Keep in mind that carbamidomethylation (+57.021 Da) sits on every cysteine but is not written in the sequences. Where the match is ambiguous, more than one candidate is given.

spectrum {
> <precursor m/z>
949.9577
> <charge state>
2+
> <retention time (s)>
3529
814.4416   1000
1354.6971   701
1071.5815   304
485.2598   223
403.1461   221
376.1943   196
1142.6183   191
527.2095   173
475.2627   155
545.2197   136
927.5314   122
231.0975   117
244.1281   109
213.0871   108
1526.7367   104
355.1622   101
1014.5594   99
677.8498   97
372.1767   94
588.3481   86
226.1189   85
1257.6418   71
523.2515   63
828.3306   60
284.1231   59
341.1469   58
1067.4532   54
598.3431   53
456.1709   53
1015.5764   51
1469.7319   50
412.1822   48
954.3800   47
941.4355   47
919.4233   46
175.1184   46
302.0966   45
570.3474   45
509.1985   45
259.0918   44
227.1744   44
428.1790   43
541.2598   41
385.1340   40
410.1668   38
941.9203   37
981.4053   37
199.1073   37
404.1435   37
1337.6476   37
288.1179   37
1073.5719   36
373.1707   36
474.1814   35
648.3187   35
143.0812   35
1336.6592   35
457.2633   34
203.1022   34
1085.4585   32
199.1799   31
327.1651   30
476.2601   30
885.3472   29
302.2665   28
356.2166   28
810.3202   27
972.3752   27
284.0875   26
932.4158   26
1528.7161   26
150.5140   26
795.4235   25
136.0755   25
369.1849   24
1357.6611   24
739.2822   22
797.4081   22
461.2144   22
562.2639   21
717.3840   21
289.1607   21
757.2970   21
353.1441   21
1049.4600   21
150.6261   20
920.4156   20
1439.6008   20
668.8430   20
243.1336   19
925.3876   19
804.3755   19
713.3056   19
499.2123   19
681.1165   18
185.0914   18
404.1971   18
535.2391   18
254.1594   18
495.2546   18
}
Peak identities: 175.1184 = y1 +R, 289.1607 = y2 +N, 376.1943 = y3 +S, 475.2627 = y4 +V, 588.3481 = y5 +I, 717.3840 = y6 +E, 814.4416 = y7 +P, 927.5314 = y8 +I, 1014.5594 = y9 +S, 1071.5815 = y10 +G, 1142.6183 = y11 +A, 1257.6418 = y12 +D, 1354.6971 = y13 +P, 677.8498 = y13^2, 1469.7319 = y14 +D, 1526.7367 = y15 +G, 143.0812 = b2 +AA, 244.1281 = b3 +T, 373.1707 = b4 +E, 545.2197 = b6 +GD, 757.2970 = b8 +PD, 828.3306 = b9 +A, 885.3472 = b10 +G, 972.3752 = b11 +S, 1085.4585 = b12 +I, 797.4081 = y7-NH3, 1336.6592 = y13-H2O, 1337.6476 = y13-NH3, 668.8430 = y13-H2O^2, 226.1189 = b3-H2O, 355.1622 = b4-H2O, 412.1822 = b5-H2O, 527.2095 = b6-H2O, 739.2822 = b8-H2O, 810.3202 = b9-H2O, 954.3800 = b11-H2O, 1067.4532 = b12-H2O, 941.4355 = parent-NH3^2, 185.0914 = internal DP-CO, 203.1022 = internal TE-CO, 213.0871 = internal DP, 231.0975 = internal TE, 243.1336 = internal EI, 284.0875 = internal EGD-H2O, 284.1231 = internal PDA, 288.1179 = internal TEG, 302.0966 = internal EGD, 341.1469 = internal PDAG, 385.1340 = internal GDPD, 403.1461 = internal TEGD, 428.1790 = internal PDAGS, 541.2598 = internal PDAGSI
Top candidate: AATEGDPDAGSIPEIVSNR
Posterior probability: 99%
Modifications: none; Precursor mass error: -0.5 ppm; Bond coverage: 17 of 18; Protein: All0748 (Esi_0100_0070, D8LCB7); Position in protein: 176-194; Precursor neutral mass: 1897.901 Da; Stretches of unproven order: none

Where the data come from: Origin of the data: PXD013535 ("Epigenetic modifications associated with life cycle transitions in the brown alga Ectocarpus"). Sample organism: Ectocarpus siliculosus. Conditions of this sample: strain: Ec32; material: histones from isolated nuclei; extract: acid-extracted histones, SDS-PAGE gel band, protease digest. Proteins were subjected to digestion with trypsin. Instrument: Q Exactive HF-X; fragmentation: HCD.